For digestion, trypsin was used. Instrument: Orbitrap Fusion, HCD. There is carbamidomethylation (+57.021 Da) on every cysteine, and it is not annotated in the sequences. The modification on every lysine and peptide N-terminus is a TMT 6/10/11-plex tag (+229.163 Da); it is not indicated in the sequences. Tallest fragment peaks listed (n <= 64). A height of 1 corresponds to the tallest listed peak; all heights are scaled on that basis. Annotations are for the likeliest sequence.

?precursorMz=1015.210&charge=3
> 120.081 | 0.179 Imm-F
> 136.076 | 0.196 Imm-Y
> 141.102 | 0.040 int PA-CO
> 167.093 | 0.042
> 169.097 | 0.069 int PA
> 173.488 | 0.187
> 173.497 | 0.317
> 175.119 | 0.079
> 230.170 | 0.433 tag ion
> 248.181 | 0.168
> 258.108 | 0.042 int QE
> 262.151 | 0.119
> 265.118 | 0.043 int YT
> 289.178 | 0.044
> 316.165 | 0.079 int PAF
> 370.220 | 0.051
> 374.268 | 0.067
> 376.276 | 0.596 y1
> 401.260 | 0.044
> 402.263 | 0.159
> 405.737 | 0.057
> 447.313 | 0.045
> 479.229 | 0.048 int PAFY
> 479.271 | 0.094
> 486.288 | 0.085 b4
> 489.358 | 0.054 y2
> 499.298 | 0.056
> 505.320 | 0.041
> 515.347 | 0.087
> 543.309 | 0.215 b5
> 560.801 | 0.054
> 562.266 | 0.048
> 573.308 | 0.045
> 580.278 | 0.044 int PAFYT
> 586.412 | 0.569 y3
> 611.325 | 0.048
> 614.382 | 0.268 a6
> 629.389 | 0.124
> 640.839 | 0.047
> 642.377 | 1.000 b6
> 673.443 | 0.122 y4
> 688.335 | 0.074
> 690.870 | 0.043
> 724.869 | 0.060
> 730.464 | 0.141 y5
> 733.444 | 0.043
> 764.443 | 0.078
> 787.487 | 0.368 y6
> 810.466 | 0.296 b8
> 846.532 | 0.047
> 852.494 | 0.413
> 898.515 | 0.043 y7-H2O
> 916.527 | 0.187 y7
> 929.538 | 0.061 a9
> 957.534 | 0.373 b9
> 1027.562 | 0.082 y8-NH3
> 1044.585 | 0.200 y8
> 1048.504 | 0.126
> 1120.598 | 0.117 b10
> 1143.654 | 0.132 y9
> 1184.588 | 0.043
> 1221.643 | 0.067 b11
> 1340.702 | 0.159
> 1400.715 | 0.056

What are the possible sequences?
AGGAGVPAFYTSTGYGTLVQEGGSPIK (99%)

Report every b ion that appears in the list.
b4, b5, b6, b8, b9, b10 and b11.